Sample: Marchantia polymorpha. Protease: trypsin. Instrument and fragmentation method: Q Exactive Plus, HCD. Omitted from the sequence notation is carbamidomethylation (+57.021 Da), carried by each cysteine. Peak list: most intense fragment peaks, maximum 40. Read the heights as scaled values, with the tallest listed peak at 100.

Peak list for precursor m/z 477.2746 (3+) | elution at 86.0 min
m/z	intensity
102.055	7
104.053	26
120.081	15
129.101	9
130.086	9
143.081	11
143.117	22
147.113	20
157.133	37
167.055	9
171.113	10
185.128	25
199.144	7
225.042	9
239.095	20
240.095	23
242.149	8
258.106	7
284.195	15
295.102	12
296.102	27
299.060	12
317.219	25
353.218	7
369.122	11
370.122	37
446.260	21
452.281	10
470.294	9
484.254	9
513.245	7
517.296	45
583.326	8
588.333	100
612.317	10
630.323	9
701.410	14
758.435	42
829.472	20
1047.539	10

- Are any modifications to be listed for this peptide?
  Negative.

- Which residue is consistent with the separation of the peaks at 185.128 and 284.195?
  Gap: 99.067 | Match: valine (V) | Residue mass: 99.068

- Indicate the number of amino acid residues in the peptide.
  Its length is 15 residues.

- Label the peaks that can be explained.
  102.055  immonium E
104.053  immonium M
129.101  y1-H2O
130.086  y1-NH3
143.081  AA internal
143.117  AV-CO internal
147.113  y1
157.133  a2
171.113  AV internal
185.128  b2
199.144  VV internal
240.095  AEG-H2O internal
242.149  AGL internal
258.106  AEG internal
284.195  b3
317.219  y3
446.260  y4
452.281  b5-H2O
470.294  b5
517.296  y5
583.326  b6-H2O
588.333  y6
701.410  y7
758.435  y8
829.472  y9
1047.539  y11

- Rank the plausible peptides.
  LAVVSMAGLAAEGLK (prob. 0.99)